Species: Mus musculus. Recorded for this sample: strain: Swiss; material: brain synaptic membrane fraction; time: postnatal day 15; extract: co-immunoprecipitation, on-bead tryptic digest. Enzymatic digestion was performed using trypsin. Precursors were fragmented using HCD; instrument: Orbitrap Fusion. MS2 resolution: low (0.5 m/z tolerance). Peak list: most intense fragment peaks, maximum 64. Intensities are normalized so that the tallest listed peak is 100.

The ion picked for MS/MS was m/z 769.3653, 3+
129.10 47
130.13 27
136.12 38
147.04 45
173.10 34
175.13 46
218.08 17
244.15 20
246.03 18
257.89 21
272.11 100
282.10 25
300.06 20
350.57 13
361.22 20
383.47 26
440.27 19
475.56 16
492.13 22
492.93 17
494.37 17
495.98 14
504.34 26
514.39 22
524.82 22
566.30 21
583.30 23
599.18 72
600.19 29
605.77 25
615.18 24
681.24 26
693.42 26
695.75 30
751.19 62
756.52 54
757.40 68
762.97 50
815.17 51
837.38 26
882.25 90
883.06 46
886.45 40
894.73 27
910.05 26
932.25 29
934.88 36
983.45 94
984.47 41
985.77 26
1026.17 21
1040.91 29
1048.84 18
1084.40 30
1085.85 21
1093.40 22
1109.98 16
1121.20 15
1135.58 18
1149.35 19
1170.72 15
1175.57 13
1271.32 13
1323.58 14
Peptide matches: {"SSPVNNHSSPSQTPALCPPETR": "very strong, 99%"}
Chemical formula: C95H152N30O35S | Calculated mass: 2305.0757 Da | Precursor mass error: -0.7 ppm | Backbone bonds with an ion: 7 of 21 | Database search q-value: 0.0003 | From protein: Centrosomal protein of 170 kDa (Cep170, Q6A065) | Species: Mus musculus | Measured neutral mass: 2305.074 Da
Ion assignments:
129.10 47 n/a
130.13 27 n/a
136.12 38 n/a
147.04 45 a2
173.10 34 n/a
175.13 46 y1 or b2
218.08 17 n/a
244.15 20 a3
246.03 18 n/a
257.89 21 n/a
272.11 100 b3
282.10 25 n/a
300.06 20 y5 2+ or b6 2+
350.57 13 n/a
361.22 20 n/a
383.47 26 n/a
440.27 19 n/a
475.56 16 n/a
492.13 22 n/a
492.93 17 n/a
494.37 17 n/a
495.98 14 n/a
504.34 26 b10 2+
514.39 22 n/a
524.82 22 n/a
566.30 21 n/a
583.30 23 n/a
599.18 72 y5 or b6
600.19 29 n/a
605.77 25 n/a
615.18 24 n/a
681.24 26 n/a
693.42 26 n/a
695.75 30 n/a
751.19 62 n/a
756.52 54 n/a
757.40 68 n/a
762.97 50 n/a
815.17 51 y7
837.38 26 n/a
882.25 90 n/a
883.06 46 n/a
886.45 40 y8
894.73 27 n/a
910.05 26 n/a
932.25 29 n/a
934.88 36 n/a
983.45 94 y9
984.47 41 y9 isotope
985.77 26 n/a
1026.17 21 n/a
1040.91 29 n/a
1048.84 18 n/a
1084.40 30 y10
1085.85 21 n/a
1093.40 22 n/a
1109.98 16 y21 2+
1121.20 15 n/a
1135.58 18 n/a
1149.35 19 n/a
1170.72 15 n/a
1175.57 13 n/a
1271.32 13 n/a
1323.58 14 b13